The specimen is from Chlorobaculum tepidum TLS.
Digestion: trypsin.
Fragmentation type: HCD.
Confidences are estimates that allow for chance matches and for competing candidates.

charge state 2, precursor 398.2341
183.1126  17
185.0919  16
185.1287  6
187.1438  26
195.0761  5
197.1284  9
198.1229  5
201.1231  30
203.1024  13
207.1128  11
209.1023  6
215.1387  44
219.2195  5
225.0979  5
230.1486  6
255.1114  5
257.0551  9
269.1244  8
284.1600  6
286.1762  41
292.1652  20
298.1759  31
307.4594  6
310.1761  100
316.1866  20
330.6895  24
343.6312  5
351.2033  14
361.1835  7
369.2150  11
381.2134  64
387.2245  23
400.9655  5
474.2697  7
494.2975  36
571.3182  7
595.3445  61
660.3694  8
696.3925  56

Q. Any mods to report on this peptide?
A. No, none.

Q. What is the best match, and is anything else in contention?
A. VTTLAYK [99%]

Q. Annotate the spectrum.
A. 310.1761 [y2+] | 381.2134 [y3+] | 595.3445 [y5+] | 696.3925 [y6+] | 215.1387 [internal TL] | 286.1762 [internal TLA] | 494.2975 [y4+] | 298.1759 [y5++] | 201.1231 [b2+] | 187.1438 [internal TL-CO] | 387.2245 [internal TTLA] | 316.1866 [internal TTL] | 292.1652 [y2-H2O+] | 183.1126 [b2-H2O+] | 185.0919 [internal TT-H2O] | 203.1024 [internal TT] | 197.1284 [internal TL-H2O] | 284.1600 [b3-H2O+] | 185.1287 [internal LA]